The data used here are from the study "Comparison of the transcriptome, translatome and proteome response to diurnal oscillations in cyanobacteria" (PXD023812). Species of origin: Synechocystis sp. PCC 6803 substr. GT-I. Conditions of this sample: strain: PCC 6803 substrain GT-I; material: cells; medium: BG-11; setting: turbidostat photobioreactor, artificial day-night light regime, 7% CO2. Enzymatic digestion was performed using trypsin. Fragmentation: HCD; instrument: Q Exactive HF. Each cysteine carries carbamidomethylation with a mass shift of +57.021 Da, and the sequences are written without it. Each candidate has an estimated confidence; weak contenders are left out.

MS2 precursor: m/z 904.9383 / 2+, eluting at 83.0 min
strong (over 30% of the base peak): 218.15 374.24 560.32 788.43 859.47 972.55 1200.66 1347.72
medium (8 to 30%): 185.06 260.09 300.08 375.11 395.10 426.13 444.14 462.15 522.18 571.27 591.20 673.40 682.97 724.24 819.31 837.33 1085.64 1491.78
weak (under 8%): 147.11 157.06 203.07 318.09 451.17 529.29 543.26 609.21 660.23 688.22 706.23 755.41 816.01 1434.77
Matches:
1. N[Deamidated]SDGSFDLIADLWGVAK: 99%
PTMs: deamidation on N1
Formula: C81H121N19O28
Monoisotopic mass: 1807.8628 Da
Precursor mass error: -0.4 ppm
Explained intensity: 85%
Backbone bonds with an ion: 14 of 16
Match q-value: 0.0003
Protein: Slr0376 protein (slr0376, Q55590)
Location: 61-77
Species: Synechocystis sp.
Stretches of unproven order: N1-S2, G14-V15
Fragment matches: 147.11 y1 | 185.06 b2-H2O | 203.07 b2 | 218.15 y2 | 260.09 internal-SDG | 300.08 b3-H2O | 318.09 b3 | 374.24 y4 | 375.11 b4 | 444.14 b5-H2O | 462.15 b5 | 560.32 y5 | 591.20 b6-H2O | 609.21 b6 | 673.40 y6 | 706.23 b7-H2O | 724.24 b7 | 788.43 y7 | 819.31 b8-H2O | 837.33 b8 | 859.47 y8 | 972.55 y9 | 1085.64 y10 | 1200.66 y11 | 1347.72 y12 | 1434.77 y13 | 1491.78 y14